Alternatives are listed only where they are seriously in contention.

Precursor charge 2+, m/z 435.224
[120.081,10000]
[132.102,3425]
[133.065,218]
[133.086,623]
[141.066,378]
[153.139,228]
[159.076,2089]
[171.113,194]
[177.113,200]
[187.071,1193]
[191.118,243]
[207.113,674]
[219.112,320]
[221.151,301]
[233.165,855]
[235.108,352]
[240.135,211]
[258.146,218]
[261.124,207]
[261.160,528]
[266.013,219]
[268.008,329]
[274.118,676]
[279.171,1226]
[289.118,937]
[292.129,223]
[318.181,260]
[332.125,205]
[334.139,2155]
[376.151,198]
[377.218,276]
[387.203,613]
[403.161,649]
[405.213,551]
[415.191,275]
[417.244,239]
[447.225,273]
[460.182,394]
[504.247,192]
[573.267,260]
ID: DAFLGSFL (confidence 99%)
PTMs: none | Elemental formula: C42H60N8O12 | Monoisotopic mass: 868.4331 Da | Explained intensity: 77% | Bonds covered: 6 of 7 | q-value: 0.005 | Precursor neutral mass: 868.433 Da | Specificity: one end was not made by the enzyme | Order taken from the database: D1-A2
Peak assignments: {"imm F": 120.081, "y1": 132.102, "a2": 159.076, "LG internal": 171.113, "b2": 187.071, "AF-CO internal": 191.118, "SF-CO internal": 207.113, "AF internal": 219.112, "SF internal": 235.108, "LGS-H2O internal": 240.135, "LGS internal": 258.146, "y2-H2O": 261.160, "GSF-H2O internal": 274.118, "y2": 279.171, "GSF internal": 292.129, "FLG internal": 318.181, "b3": 334.139, "y4-H2O": 405.213, "b4": 447.225, "b5": 504.247, "b6-H2O": 573.267}

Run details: The origin of the sample is Homo sapiens. Experimental condition: strain: LX-2; material: hepatic stellate cell lysate (in vitro labeling); comparison: 20 µM DP-PT probe versus 20 µM DP-PT probe plus 100 µM DP. Proteins were proteolysed with trypsin. Acquired on Q Exactive with HCD.